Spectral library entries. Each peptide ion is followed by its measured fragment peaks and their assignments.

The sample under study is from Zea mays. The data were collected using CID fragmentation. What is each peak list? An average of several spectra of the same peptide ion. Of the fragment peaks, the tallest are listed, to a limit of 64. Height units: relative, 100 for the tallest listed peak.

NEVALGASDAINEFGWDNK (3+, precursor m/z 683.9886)
244.087; 21 <b2+> / 343.159; 40 <b3+> / 376.173; 48 <y3+> / 414.186; 19 <b4+> / 424.140; 26 / 456.259; 19 / 464.706; 19 / 468.284; 23 /
489.760; 17 / 523.252; 17 / 536.694; 18 / 543.267; 17 / 551.231; 18 / 556.269; 18 / 572.238; 18 / 573.206; 18 /
584.302; 28 <b6+> / 597.292; 18 <y10++> / 619.274; 69 <y5+> / 620.272; 77 / 621.222; 19 / 638.304; 28 <b7-NH3+> / 655.328; 42 <b7+> / 668.368; 27 /
669.369; 31 / 675.556; 23 / 691.008; 18 / 714.385; 18 / 721.055; 17 / 736.832; 19 / 742.360; 18 <b8+> / 766.343; 100 <y6+> /
770.719; 20 / 783.882; 22 / 784.470; 17 / 797.295; 18 / 818.876; 29 <y15++> / 820.358; 26 / 831.080; 20 / 832.429; 35 /
832.847; 20 / 835.335; 19 / 855.318; 26 / 857.399; 69 <b9+> / 868.328; 17 / 883.340; 32 / 895.385; 55 <y7+> / 900.439; 18 <a10+> /
906.903; 23 / 907.394; 30 / 925.562; 19 / 928.434; 49 <b10+> / 942.408; 18 / 946.466; 19 / 947.450; 38 / 992.408; 28 <y8-NH3+> /
1009.425; 93 <y8+> / 1018.497; 32 / 1019.514; 20 / 1122.523; 24 <y9+> / 1144.584; 18 / 1183.067; 17 / 1216.451; 17 / 1312.586; 27
Est. probability: 99%

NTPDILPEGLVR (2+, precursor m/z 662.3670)
188.100; 2 <a2+> / 203.062; 3 / 213.084; 5 <int. PD> / 216.095; 3 <b2+> / 231.056; 8 / 246.178; 3 / 298.169; 3 / 302.092; 9 /
326.165; 21 <int. PDI> / 345.243; 4 / 399.108; 3 / 410.163; 2 <b4-H2O+> / 411.145; 3 <b4-NH3+> / 411.253; 5 / 415.191; 3 / 417.119; 16 /
417.171; 4 / 428.174; 2 <b4+> / 440.251; 3 / 444.286; 5 <y4+> / 474.284; 8 / 514.260; 2 / 516.237; 4 / 523.243; 4 <b5-H2O+> /
524.229; 4 <b5-NH3+> / 536.192; 4 / 541.255; 6 <b5+> / 554.814; 58 <y10++> / 564.183; 4 / 564.236; 3 / 573.328; 3 <y5+> / 596.831; 2 <y11-NH3++> /
605.336; 7 <y11++> / 636.325; 6 <b6-H2O+> / 637.314; 6 <b6-NH3+> / 645.287; 2 / 647.221; 4 / 653.352; 22 <p-H2O++> / 653.796; 2 / 660.363; 24 /
665.233; 5 / 666.282; 8 / 670.379; 100 <y6+> / 679.263; 3 / 709.328; 5 / 722.825; 11 / 723.322; 12 / 742.398; 6 /
761.409; 43 / 778.330; 3 / 779.365; 5 / 783.461; 39 <y7+> / 811.401; 5 / 839.451; 11 / 890.469; 2 / 896.545; 16 <y8+> /
908.475; 32 / 980.356; 2 / 1005.495; 3 / 1011.570; 12 <y9+> / 1013.491; 3 / 1023.500; 28 / 1094.536; 15 / 1108.621; 39 <y10+>
Est. probability: 99%

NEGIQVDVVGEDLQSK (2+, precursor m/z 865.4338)
244.089; 21 <b2+> / 301.110; 32 <b3+> / 386.196; 26 <a4+> / 414.193; 52 <b4+> / 542.248; 53 <b5+> / 590.303; 26 <y5+> / 624.285; 22 <b6-NH3+> / 641.317; 51 <b6+> /
715.373; 14 <y13++> / 719.346; 18 <y6+> / 743.882; 23 <y14++> / 756.343; 20 <b7+> / 776.365; 100 <y7+> / 855.411; 32 <b8+> / 856.406; 53 / 875.436; 72 <y8+> /
954.479; 28 <b9+> / 974.503; 30 <y9+> / 1089.525; 72 <y10+> / 1188.600; 30 <y11+> / 1316.654; 24 <y12+>
Est. probability: 99%

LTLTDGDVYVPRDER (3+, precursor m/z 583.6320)
142.123; 9 / 187.150; 28 <a2+> / 197.130; 10 <b2-H2O+> / 215.139; 30 <b2+> / 215.151; 5 / 304.167; 100 <y2+> / 310.212; 11 <b3-H2O+> / 389.130; 3 <int. TDGD> /
517.280; 38 <y8++> / 577.627; 4 <p-H2O+++> / 603.307; 45 <y10++> / 603.801; 8 <y10++ M+1> / 655.318; 9 <y5-NH3+> / 660.822; 39 <y11++> / 672.350; 5 <y5+> / 711.347; 88 <y12++> /
730.387; 7 / 754.381; 4 <y6-NH3+> / 758.877; 4 <y13-H2O++> / 759.381; 8 <y13-NH3++> / 767.886; 100 <y13++> / 768.879; 4 / 771.431; 2 <y6+> / 809.422; 2 <y14-H2O++> /
818.410; 43 <y14++> / 897.559; 4 / 902.445; 15 / 917.471; 5 <y7-NH3+> / 1017.475; 20 / 1018.461; 4 / 1118.521; 34 / 1119.540; 11 /
1231.613; 30 / 1232.591; 6
Est. probability: 99%

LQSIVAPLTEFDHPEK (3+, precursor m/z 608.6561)
242.145; 31 <b2+> / 300.186; 38 <int. SIV> / 311.164; 37 <b3-H2O+> / 329.176; 28 <b3+> / 373.202; 38 <y3+> / 499.276; 15 / 510.259; 39 <y4+> / 546.285; 17 /
597.784; 27 <y10-H2O++> / 606.789; 100 <y10++> / 610.302; 29 / 612.363; 30 <b6+> / 625.283; 20 <y5+> / 630.242; 18 / 642.307; 56 <y11++> / 647.340; 34 /
661.384; 29 / 663.335; 21 / 689.368; 32 / 709.415; 13 <b7+> / 729.375; 26 / 760.410; 49 / 772.350; 60 <y6+> / 774.466; 28 /
883.384; 15 <y7-H2O+> / 901.391; 62 <y7+> / 911.415; 17 / 1002.440; 99 <y8+> / 1115.520; 33 <y9+> / 1212.572; 85 <y10+> / 1283.612; 26 <y11+>
Est. probability: 99%

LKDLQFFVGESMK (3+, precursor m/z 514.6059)
274.099; 6 <int. GES> / 278.147; 7 <y2+> / 357.171; 7 <int. DLQ> / 357.207; 8 <b3+> / 365.180; 11 <y3+> / 468.237; 11 / 485.266; 6 <int. KDLQ> / 487.315; 8 /
551.241; 100 <y5+> / 581.321; 9 <b5-NH3+> / 598.347; 24 <b5+> / 615.303; 11 / 617.356; 5 / 632.330; 7 / 634.381; 5 / 650.308; 94 <y6+> /
652.311; 11 / 660.324; 6 / 700.392; 7 / 717.420; 6 <a6+> / 728.389; 10 <b6-NH3+> / 745.414; 49 <b6+> / 762.367; 7 / 797.376; 40 <y7+> /
864.485; 5 <a7+> / 875.455; 5 <b7-NH3+> / 892.480; 17 <b7+> / 944.442; 13 <y8+>
Est. probability: 99%